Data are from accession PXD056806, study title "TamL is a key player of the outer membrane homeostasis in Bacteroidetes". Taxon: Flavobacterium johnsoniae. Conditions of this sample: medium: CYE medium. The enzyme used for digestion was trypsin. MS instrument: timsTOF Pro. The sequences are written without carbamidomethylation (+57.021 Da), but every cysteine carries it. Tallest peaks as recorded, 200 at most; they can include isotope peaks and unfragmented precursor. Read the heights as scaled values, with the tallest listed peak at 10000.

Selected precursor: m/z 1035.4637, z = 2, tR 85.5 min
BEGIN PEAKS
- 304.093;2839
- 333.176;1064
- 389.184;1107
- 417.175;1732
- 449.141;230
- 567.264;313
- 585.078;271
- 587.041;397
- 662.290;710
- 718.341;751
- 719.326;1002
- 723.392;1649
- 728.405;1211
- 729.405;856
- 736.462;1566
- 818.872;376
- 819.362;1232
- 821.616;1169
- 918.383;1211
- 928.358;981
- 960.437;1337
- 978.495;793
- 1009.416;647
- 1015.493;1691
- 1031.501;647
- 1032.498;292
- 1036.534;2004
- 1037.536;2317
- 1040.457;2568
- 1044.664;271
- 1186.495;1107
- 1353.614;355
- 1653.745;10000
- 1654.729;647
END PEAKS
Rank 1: DGMIPGFIEALDMMTDGEK
Conf.: 90%
Could also be: -
Theoretical neutral mass: 2068.9156 Da
Error: -1.3 ppm
Bonds covered: 5 of 18
Neutral mass: 2068.913 Da
Stretches of unproven order: D1-M3, P5-E9, L11-D16, G17-K19
Peak annotations: 333.176: y3 | 1653.745: y15 | 304.093: b3 | 417.175: b4 | 960.437: b9 | 1031.501: b10 | 662.290: y6-H2O | 818.872: y15-NH3^2 | 389.184: a4 | 1032.498: b10 iso1